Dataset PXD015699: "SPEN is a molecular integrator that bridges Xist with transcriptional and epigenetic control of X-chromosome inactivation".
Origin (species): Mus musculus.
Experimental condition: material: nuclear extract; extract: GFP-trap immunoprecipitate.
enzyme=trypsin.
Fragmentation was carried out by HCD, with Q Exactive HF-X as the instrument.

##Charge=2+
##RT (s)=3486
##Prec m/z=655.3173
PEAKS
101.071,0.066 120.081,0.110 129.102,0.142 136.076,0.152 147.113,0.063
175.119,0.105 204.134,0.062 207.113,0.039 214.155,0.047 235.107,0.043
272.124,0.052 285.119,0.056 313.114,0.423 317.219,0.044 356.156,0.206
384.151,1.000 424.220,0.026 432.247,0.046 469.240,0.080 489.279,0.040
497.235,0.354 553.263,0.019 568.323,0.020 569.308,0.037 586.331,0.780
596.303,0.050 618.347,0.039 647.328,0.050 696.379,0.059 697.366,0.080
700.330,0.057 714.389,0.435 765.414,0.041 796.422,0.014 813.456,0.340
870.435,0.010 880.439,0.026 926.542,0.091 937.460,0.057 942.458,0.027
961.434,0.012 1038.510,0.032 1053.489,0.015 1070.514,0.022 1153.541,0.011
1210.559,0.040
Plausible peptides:
1) VGDTGDFSVDLGK [99%]
Theoretical neutral mass: 1308.6198 Da | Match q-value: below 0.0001 | Source protein: DBF4-type zinc finger-containing protein 2 homolog (Zdbf2, Q5SS00) | Protein positions: 1889-1901 | Organism: Mus musculus | Order not fixed by the main ion series: S8-V9
Fragment annotation: 120.081 -> Imm-F; 129.102 -> a2; 147.113 -> y1; 204.134 -> y2; 272.124 -> b3; 317.219 -> y3; 432.247 -> y4; 469.240 -> y9++; 618.347 -> y6; 765.414 -> y7; 880.439 -> y8; 937.460 -> y9; 1038.510 -> y10; 1153.541 -> y11; 1210.559 -> y12